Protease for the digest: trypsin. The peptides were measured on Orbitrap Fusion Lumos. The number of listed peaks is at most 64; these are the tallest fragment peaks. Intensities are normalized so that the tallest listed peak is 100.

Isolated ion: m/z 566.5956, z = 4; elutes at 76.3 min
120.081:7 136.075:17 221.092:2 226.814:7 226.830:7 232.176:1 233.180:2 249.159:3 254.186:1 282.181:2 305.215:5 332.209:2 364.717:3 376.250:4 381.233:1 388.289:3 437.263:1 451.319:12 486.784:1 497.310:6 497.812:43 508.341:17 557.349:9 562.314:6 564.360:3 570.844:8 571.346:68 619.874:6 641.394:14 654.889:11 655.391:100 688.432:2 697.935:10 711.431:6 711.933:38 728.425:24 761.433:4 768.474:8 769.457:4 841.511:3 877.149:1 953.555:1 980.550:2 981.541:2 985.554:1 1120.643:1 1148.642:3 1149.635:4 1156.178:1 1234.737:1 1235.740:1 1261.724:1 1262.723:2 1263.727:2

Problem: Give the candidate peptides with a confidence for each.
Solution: (+304.21)-AAN(+0.98)K(+304.21)FPAIIYGGK(+304.21)
Confidence in the match: 0.95

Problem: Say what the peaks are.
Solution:
120.081 immonium F
136.075 immonium Y
221.092 int(YG)
282.181 int(PAI)
305.215 cleaved tag
364.717 y4^2+
376.250 b1
451.319 y1
497.812 b4^2+
508.341 y2
562.314 b3
571.346 b5^2+
619.874 b6^2+
655.391 b7^2+
711.933 b8^2+
728.425 y4
768.474 b9^2+
841.511 y5

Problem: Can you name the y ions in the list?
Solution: y1, y2, y4 and y5.

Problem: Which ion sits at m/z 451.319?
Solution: The peak at m/z 451.319 is assigned to y1, which represents the last residue (K), charge 1+.

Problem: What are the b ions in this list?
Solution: b1, b3, b4, b5, b6, b7, b8 and b9.

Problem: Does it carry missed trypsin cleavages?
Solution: 1 missed, following K4.